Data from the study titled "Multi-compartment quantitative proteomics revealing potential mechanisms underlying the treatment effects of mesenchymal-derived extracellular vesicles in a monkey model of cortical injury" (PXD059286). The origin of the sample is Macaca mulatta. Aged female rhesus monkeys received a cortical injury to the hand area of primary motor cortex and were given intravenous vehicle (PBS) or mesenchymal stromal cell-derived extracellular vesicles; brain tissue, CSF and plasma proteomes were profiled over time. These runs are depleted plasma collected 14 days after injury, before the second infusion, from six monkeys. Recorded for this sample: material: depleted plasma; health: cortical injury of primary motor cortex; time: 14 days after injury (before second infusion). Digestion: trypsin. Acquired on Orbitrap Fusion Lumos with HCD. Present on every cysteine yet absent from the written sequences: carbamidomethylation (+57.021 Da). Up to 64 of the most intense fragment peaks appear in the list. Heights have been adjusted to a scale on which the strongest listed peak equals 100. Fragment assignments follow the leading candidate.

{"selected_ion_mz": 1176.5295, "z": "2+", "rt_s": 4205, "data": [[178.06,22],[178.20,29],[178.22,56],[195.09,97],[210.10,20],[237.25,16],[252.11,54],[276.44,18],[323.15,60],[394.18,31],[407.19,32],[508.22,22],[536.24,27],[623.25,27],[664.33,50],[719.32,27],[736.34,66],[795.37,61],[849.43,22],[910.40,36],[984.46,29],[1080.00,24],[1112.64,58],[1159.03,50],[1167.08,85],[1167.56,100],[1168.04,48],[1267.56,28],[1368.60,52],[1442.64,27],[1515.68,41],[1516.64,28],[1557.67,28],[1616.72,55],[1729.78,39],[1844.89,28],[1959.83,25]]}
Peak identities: [(407.19, "y3"), (536.24, "y4"), (664.33, "y5"), (795.37, "y6"), (910.40, "y7"), (1267.56, "y10"), (1368.60, "y11"), (1515.68, "y12"), (1616.72, "y13"), (1729.78, "y14"), (195.09, "b2"), (252.11, "b3"), (323.15, "b4"), (394.18, "b5"), (508.22, "b6"), (623.25, "b7"), (736.34, "b8"), (984.46, "b10"), (1442.64, "b14"), (1557.67, "b15"), (719.32, "b8-NH3")]
Proposed peptides:
- GHGAANDLTFTEEVDMKEMEK: 99%
Precursor error: +1.5 ppm
Matched intensity: 59%
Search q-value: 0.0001
Residues the ladder does not order: G1-H2, E12-V14, M19-K21